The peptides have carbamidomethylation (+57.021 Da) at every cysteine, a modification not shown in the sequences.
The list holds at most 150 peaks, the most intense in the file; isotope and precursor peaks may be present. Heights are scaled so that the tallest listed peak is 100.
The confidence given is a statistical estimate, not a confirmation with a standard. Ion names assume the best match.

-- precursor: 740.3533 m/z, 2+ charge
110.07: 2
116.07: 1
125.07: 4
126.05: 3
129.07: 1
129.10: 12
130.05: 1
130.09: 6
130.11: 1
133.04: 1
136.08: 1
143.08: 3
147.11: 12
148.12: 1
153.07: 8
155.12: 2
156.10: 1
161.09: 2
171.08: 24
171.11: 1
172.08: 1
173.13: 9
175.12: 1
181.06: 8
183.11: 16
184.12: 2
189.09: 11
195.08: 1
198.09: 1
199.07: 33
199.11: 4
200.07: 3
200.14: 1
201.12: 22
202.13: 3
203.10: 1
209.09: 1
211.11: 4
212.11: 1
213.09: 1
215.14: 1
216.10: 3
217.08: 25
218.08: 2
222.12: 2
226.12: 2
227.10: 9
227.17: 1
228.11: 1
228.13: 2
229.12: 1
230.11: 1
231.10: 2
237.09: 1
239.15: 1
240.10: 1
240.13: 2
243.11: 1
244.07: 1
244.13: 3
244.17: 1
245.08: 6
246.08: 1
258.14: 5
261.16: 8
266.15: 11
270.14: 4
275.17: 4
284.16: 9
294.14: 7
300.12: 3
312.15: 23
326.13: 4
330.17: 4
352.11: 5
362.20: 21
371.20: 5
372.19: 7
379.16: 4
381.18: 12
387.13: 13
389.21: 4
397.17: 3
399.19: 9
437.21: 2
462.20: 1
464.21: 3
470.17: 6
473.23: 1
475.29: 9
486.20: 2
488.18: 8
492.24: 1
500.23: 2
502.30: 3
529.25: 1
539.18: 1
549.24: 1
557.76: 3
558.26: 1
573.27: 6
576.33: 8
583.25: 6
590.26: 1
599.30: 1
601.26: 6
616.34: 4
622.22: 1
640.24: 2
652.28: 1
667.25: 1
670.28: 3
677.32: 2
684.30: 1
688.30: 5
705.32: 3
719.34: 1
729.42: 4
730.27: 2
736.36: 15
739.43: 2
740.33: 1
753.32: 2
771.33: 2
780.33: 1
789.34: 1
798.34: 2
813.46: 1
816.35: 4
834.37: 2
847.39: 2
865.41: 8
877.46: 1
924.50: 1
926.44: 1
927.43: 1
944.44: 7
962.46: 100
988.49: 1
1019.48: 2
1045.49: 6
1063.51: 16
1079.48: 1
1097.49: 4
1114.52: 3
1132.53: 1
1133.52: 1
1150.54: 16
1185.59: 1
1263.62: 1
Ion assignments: y_1-H2O 129.10, y_1-NH3 130.09, y_1-H2O iso1 130.11, imm(C(cam)) 133.04, y_1 147.11, y_1 iso1 148.12, int. TP-CO 171.11, int. SL-CO 173.13, int. SL-H2O 183.11, int. SL-H2O iso1 184.12, a_2 189.09, int. SQ-H2O 198.09, b_2-H2O 199.07, int. TP 199.11, b_2-H2O iso1 200.07, int. SL 201.12, int. SL iso1 202.13, int. PE-H2O 209.09, int. TL 215.14, int. SQ 216.10, b_2 217.08, b_2 iso1 218.08, int. PE 227.10, int. PE iso1 228.11, y_2-NH3 258.14, y_2 275.17, b_3-H2O 312.15, b_3 330.17, y_3 362.20, int. PEC 387.13, b_4-H2O 399.19, int. CTLS 462.20, y_4 475.29, int. TPEC 488.18, b_5-H2O 500.23, y_5 576.33, int. PECTL 601.26, int. PECTLS 688.30, y_6-NH3 719.34, y_6 736.36, y_7-H2O 847.39, y_7 865.41, y_8-H2O 944.44, y_8 962.46, y_9-H2O 1045.49, y_9 1063.51, y_10-H2O 1132.53, y_10 1150.54, y_11 1263.62
Best candidate: ESLSTPECTLSQK (0.99)
Elemental formula: C60H102N16O25S
Monoisotopic mass: 1478.6923 Da
Explained intensity: 62%
Bonds covered: 11 of 12
Precursor neutral mass: 1478.692 Da
Residues the ladder does not order: E1-S2

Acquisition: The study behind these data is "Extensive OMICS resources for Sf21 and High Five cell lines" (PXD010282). Organisms in this study: Spodoptera frugiperda and Trichoplusia ni. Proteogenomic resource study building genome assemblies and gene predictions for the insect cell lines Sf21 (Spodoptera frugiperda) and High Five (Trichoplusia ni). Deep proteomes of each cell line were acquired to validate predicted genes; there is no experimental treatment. The sample: strain: Sf21; material: cells; extract: tryptic peptides, high pH reversed-phase prefractionated; method: MaxQuant Andromeda peak list, HCD FTMS. Enzyme: trypsin. Multiply charged fragments may be listed at their singly charged m/z, since the data were charge-deconvoluted.